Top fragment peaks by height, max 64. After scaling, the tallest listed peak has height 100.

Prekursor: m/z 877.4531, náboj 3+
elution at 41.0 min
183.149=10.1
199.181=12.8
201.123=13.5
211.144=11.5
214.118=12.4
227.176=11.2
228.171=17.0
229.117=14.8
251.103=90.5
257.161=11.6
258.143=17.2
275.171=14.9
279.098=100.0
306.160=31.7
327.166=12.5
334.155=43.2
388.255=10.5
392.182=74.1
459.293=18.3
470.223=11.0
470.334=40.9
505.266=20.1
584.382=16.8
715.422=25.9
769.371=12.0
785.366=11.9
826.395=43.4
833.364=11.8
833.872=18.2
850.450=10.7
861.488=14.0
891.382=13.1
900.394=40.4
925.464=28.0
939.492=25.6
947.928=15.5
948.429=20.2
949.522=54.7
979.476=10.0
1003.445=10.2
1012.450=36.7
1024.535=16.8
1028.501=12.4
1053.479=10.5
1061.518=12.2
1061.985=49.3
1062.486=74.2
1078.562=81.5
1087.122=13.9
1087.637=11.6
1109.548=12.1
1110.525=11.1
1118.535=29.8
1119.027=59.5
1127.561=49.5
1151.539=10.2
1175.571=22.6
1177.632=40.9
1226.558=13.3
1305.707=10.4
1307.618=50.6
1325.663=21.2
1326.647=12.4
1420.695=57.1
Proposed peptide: VKPGISDLSDDPTQVEAYMNPLLK (high, 90%)
Mass error: +2.5 ppm
Matched intensity: 24%
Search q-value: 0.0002
From protein: Apyrase (PMEA_00023232, A0AAU9XFU2)
Location: 73-96
Residues the ladder does not order: V1-K2, P3-D11, P12-T13, A17-Y18, P21-K24
Ions assigned: y9 (1078.562), y8 (949.522), b11 (1127.561), y4 (470.334), y10 (1177.632), y6 (715.422), b13 (1325.663), b2 (228.171), y5 (584.382), internal-PTQ (327.166), b11-H2O (1109.548), b2-NH3 (211.144), b11-NH3 (1110.525), internal-PGISD (470.223), y11 (1305.707)
Probable second peptide in the scan: DYLLVELDERDDGDEFQDALQK, charge 3, m/z 876.08; its peaks: y2 (275.171), b2 (279.098), y3 (388.255), b3 (392.182), y4 (459.293), b4 (505.266)

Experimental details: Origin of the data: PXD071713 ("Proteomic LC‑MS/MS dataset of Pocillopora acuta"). The sample was obtained from Pocillopora acuta. Sample details: material: whole larvae (pool of 10); time: stage 4 settler. The peptides result from digestion with trypsin. Peptides were fragmented with HCD and the spectra were recorded on Q Exactive HF.